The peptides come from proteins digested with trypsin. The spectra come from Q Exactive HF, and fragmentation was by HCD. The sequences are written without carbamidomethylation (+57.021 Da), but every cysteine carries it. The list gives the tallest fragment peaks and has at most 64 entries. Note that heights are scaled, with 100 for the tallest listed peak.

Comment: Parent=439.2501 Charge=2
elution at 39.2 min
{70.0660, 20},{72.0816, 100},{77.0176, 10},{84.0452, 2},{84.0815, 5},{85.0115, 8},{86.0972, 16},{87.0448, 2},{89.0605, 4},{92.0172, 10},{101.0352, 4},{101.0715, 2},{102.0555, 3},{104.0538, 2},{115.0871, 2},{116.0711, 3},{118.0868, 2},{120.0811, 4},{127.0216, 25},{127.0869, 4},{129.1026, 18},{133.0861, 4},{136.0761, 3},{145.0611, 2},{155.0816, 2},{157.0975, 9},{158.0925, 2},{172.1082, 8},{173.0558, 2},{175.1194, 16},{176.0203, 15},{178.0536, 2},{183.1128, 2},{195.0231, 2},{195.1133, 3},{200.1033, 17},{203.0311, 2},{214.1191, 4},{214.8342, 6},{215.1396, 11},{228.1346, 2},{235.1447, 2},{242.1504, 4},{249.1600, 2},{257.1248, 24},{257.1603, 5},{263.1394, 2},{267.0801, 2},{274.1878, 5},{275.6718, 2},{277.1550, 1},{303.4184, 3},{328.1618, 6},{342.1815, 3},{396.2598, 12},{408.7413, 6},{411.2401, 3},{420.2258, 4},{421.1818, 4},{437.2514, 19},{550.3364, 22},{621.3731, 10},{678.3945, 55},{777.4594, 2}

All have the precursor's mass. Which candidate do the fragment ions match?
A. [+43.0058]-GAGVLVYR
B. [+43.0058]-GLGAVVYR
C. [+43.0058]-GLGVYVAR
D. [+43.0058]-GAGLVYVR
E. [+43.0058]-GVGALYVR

[+43.0058]-GVGALYVR, option E. How many b and y ions match? 7 for A, 6 for B, 4 for C, 6 for D and 12 for E.

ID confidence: probable, 90%
Assignments: imm. V at 72.0816 | imm. L/I at 86.0972 | b1 at 101.0352 | VG-CO internal at 129.1026 | imm. Y at 136.0761 | VG internal at 157.0975 | y1-NH3 at 158.0925 | a2 at 172.1082 | y1 at 175.1194 | b2 at 200.1033 | VGA internal at 228.1346 | YV-CO internal at 235.1447 | GAL internal at 242.1504 | LY-CO internal at 249.1600 | b3 at 257.1248 | y2-NH3 at 257.1603 | YV internal at 263.1394 | y2 at 274.1878 | y4++ at 275.6718 | LY internal at 277.1550 | b4 at 328.1618 | y3-NH3 at 420.2258 | y3 at 437.2514 | y4 at 550.3364 | y5 at 621.3731 | y6 at 678.3945 | y7 at 777.4594